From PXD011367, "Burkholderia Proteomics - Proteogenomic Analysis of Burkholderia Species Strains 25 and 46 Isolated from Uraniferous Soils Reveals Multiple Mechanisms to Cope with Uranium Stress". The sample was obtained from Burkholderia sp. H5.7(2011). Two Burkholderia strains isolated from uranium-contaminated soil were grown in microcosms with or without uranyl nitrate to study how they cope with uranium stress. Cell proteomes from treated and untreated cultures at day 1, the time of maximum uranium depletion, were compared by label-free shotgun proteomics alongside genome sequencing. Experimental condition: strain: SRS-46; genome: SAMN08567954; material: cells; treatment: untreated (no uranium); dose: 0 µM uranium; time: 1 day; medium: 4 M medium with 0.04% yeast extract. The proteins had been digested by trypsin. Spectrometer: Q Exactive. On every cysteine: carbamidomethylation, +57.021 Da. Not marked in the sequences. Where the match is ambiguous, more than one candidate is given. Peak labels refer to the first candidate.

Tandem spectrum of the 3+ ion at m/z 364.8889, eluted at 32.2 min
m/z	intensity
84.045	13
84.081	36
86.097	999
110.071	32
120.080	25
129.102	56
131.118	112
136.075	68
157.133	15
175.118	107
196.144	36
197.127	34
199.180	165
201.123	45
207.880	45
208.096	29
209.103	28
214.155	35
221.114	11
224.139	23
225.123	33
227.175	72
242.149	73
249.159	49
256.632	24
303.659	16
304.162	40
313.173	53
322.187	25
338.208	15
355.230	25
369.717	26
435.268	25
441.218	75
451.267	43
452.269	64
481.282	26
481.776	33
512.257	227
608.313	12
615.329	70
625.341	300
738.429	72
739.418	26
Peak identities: 175.118 -> y1 +R | 304.162 -> y2 +E | 441.218 -> y3 +H | 221.114 -> y3 2+ | 512.257 -> y4 +A | 256.632 -> y4 2+ | 625.341 -> y5 +I | 313.173 -> y5 2+ | 738.429 -> y6 +I | 369.717 -> y6 2+ | 242.149 -> b2 +LQ | 355.230 -> b3 +L | 608.313 -> y5-NH3 | 481.282 -> y8-H2O 2+ | 481.776 -> y8-NH3 2+ | 224.139 -> b2-H2O | 225.123 -> b2-NH3 | 338.208 -> b3-NH3 | 214.155 -> a2 | 199.180 -> LI-CO internal | 209.103 -> AH internal | 227.175 -> LI internal | 322.187 -> IAH internal | 435.268 -> IIAH internal | 84.045 -> imm. E-H2O | 86.097 -> imm. L/I | 110.071 -> imm. H
Hits:
* LQLIIAHER - 0.99
Chemical formula: C49H85N15O13; Precursor mass error: -0.2 ppm; Bonds covered: 7 of 8; Neutral mass: 1091.645 Da; Residues the ladder does not order: L1-Q2